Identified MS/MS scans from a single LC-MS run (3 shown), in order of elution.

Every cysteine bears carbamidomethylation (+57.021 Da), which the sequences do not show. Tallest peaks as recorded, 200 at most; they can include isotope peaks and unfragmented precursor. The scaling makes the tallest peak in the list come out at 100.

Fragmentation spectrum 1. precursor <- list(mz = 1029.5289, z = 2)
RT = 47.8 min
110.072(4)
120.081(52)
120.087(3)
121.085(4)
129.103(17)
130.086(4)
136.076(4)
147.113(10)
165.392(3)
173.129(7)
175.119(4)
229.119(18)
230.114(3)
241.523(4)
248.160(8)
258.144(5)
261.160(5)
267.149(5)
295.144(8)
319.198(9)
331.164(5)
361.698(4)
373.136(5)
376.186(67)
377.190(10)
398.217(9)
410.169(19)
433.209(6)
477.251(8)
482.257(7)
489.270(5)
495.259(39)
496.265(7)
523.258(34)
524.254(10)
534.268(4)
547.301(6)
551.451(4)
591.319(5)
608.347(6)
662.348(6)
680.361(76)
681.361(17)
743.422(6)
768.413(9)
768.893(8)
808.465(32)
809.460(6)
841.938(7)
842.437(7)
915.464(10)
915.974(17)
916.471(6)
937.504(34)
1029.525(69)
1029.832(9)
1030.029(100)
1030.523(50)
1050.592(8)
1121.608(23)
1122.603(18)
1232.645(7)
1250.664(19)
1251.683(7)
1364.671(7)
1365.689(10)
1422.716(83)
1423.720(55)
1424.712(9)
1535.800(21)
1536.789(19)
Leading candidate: LDFFIGDEAIEKPTYATK, 0.99
Formula: C96H144N20O30
Precursor error: +3.7 ppm
Protein's organism: Homo sapiens
Fragment assignments: 1030.029: prec++ iso1, 1422.716: y13, 680.361: y6, 1029.525: prec++, 376.186: b3, 1423.720: y13 iso1, 120.081: F immonium, 1030.523: prec++ iso2, 495.259: a4, 523.258: b4, 937.504: y8, 808.465: y7, 1121.608: y10, 1535.800: y14, 410.169: internal DFF, 1250.664: y11, 229.119: b2, 1122.603: y10 iso1, 681.361: y6 iso1, 129.103: y1-H2O, 915.464: y16++, 1365.689: y12, 377.190: b3 iso1, 147.113: y1, 768.413: y14++, 1424.712: y13 iso2, 319.198: y3, 295.144: internal FF, 1050.592: y9, 248.160: y2, 496.265: a4 iso1, 842.437: y15++ iso1, 841.938: y15++, 1232.645: y11-H2O, 482.257: y4, 662.348: y6-H2O, 433.209: internal FIGD, 267.149: internal FF-CO, 261.160: internal FI, 258.144: internal EK, 373.136: internal GDEA, 130.086: y1-NH3, 136.076: Y immonium, 121.085: F immonium iso1

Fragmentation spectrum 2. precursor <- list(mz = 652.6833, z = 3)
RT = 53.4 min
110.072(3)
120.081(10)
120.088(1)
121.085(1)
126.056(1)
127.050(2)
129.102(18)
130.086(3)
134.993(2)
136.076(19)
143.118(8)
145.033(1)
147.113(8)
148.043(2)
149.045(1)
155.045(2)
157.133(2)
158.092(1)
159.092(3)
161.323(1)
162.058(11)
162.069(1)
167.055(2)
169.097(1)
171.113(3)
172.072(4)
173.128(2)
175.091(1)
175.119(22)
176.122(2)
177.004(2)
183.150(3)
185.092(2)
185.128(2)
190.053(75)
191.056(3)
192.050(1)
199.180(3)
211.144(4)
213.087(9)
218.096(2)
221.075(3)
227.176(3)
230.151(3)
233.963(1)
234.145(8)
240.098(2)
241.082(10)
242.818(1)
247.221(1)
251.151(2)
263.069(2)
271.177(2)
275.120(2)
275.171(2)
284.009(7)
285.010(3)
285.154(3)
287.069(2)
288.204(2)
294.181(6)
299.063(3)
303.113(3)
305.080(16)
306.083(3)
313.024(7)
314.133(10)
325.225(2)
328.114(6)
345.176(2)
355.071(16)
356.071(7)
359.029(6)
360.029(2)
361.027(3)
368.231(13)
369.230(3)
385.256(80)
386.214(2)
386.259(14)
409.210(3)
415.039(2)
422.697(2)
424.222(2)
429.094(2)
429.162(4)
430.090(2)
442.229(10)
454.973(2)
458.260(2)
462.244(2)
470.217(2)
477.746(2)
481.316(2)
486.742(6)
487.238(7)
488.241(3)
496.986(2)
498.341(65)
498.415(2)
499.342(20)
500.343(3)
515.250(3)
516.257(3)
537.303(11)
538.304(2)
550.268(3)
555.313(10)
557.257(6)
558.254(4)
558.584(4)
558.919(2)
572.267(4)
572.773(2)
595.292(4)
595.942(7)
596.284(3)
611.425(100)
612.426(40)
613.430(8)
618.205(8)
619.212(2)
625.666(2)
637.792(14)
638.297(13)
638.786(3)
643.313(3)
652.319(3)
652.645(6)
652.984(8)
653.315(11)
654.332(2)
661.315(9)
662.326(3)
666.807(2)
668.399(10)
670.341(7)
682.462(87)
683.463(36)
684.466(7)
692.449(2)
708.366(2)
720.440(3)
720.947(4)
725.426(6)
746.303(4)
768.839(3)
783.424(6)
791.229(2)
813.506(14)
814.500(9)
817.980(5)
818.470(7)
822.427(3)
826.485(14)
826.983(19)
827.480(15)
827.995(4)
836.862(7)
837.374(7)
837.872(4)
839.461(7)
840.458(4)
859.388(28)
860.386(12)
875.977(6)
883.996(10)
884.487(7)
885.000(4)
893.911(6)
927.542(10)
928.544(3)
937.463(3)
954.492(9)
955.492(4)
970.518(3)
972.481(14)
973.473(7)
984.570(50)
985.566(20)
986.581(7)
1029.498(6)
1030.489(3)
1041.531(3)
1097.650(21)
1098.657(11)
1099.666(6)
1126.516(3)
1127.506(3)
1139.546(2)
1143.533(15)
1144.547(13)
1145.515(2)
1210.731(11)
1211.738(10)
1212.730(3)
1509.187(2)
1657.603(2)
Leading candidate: [+42.0106]-M[+15.9949]DPDTKLIGNMALLPIR, 0.99
Formula: C85H146N22O26S2
Precursor error: +3.1 ppm
Protein's organism: Homo sapiens
Fragment assignments: 611.425: y5, 682.462: y6, 385.256: y3, 190.053: b1, 498.341: y4, 984.570: y9, 612.426: y5 iso1, 683.463: y6 iso1, 859.388: b7, 175.119: y1, 1097.650: y10, 499.342: y4 iso1, 985.566: y9 iso1, 826.983: y15++ iso1, 305.080: b2, 827.480: y15++ iso2, 1143.533: b10, 637.792: b11++, 972.481: b8, 813.506: y7, 386.259: y3 iso1, 826.485: y15++, 638.297: b11++ iso1, 368.231: y3-NH3, 860.386: b7 iso1, 1210.731: y11, 162.058: a1, 1098.657: y10 iso1, 442.229: internal PDTK, 555.313: internal PDTKL, 241.082: b2-CH4SO, 927.542: y8, 1211.738: y11 iso1, 668.399: internal PDTKLI, 883.996: y16++, 314.133: internal PDT, 213.087: internal DP, 613.430: y5 iso2, 143.118: internal IG-CO, 618.205: b5, 684.466: y6 iso2, 486.742: b8++, 1029.498: b9, 328.114: internal DPD, 1099.666: y10 iso2, 429.162: internal DPDT, 572.267: b10++, 746.303: b6, 720.947: y13++ iso1, 172.072: internal GN, 211.144: internal LP, 515.250: b9++, 191.056: b1 iso1, 306.083: b2 iso1, 183.150: internal LP-CO, 500.343: y4 iso2, 928.544: y8 iso1, 199.180: internal LI-CO, 230.151: internal TK, 303.113: internal GNM, 171.113: internal IG, 1126.516: b10-NH3, 720.440: y13++, 285.154: internal IGN, 227.176: internal LI, 185.128: internal AL, 572.773: b10++ iso1, 185.092: internal DP-CO, 481.316: y4-NH3, 619.212: b5 iso1, 458.260: internal DTKL, 345.176: internal DTK, 157.133: internal AL-CO, 288.204: y2, 287.069: b2-H2O, 176.122: y1 iso1, 271.177: y2-NH3, 158.092: y1-NH3

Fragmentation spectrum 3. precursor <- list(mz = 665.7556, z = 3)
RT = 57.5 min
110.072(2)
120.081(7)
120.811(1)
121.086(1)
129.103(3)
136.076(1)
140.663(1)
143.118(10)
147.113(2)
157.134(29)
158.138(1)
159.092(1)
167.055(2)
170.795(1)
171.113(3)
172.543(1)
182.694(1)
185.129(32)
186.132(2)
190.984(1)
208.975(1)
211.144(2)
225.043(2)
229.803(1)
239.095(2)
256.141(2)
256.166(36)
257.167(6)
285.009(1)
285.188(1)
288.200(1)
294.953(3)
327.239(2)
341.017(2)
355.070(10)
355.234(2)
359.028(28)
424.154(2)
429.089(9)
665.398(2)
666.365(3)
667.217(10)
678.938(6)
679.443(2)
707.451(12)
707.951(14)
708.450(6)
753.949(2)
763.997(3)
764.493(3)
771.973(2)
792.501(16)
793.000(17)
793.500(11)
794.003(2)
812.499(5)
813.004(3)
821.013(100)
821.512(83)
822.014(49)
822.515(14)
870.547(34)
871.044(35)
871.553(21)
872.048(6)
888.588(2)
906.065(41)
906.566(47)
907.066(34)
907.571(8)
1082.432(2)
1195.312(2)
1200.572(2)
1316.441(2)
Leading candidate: ALAVGGLGSIIRVLTARKTV, 0.90
Formula: C89H163N27O24
Precursor error: +4.3 ppm
Protein's organism: Homo sapiens
Fragment assignments: 821.013: y16++, 821.512: y16++ iso1, 822.014: y16++ iso2, 906.566: y18++ iso1, 906.065: y18++, 256.166: b3, 871.044: y17++ iso1, 907.066: y18++ iso2, 870.547: y17++, 185.129: b2, 157.134: a2, 871.553: y17++ iso2, 793.000: y15++ iso1, 792.501: y15++, 822.515: y16++ iso3, 707.951: y13++ iso1, 707.451: y13++, 793.500: y15++ iso2, 143.118: internal AV-CO, 907.571: y18++ iso3, 678.938: y12++, 257.167: b3 iso1, 872.048: y17++ iso3, 708.450: y13++ iso2, 812.499: y16-NH3++, 764.493: y14++ iso1, 813.004: y16-NH3++ iso1, 171.113: internal AV, 763.997: y14++, 327.239: a4, 186.132: b2 iso1, 679.443: y12++ iso1, 794.003: y15++ iso3, 355.234: b4, 158.138: a2 iso1

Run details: The sample was taken from Homo sapiens. Fragmentation | HCD.